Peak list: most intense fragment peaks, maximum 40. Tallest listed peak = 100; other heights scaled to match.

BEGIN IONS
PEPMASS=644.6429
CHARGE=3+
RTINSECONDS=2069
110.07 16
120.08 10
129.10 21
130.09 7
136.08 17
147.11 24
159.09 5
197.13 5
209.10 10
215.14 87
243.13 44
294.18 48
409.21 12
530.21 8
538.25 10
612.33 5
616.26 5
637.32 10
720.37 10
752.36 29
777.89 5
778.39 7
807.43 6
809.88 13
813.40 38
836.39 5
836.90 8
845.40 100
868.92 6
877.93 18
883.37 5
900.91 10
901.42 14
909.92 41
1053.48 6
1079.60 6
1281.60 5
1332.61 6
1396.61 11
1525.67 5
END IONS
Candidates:
  LEADLH[Carbamidomethyl]NM[Oxidation]QGLVEDFK (0.70)
Precursor neutral mass: 1930.907 Da
Identified fragments: 110.07 [immonium H], 120.08 [immonium F], 129.10 [y1-H2O], 130.09 [y1-NH3], 147.11 [y1], 215.14 [a2], 243.13 [b2], 294.18 [y2], 409.21 [y3], 538.25 [y4], 637.32 [y5], 720.37 [y12-CH4SO²⁺], 752.36 [y12²⁺], 777.89 [y13-CH4SO²⁺], 778.39 [y13-CH4SO²⁺ isotope], 807.43 [y7], 809.88 [y13²⁺], 813.40 [y14-CH4SO²⁺], 836.39 [y14-H2O²⁺], 836.90 [y14-H2O²⁺ isotope], 845.40 [y14²⁺], 877.93 [y15-CH4SO²⁺], 900.91 [y15-H2O²⁺], 901.42 [y15-NH3²⁺], 909.92 [y15²⁺]

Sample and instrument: The sample was obtained from Scophthalmus maximus. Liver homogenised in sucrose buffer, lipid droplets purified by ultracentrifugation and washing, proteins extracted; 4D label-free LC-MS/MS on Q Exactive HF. The protease used was trypsin. Instrument: Q Exactive HF, HCD.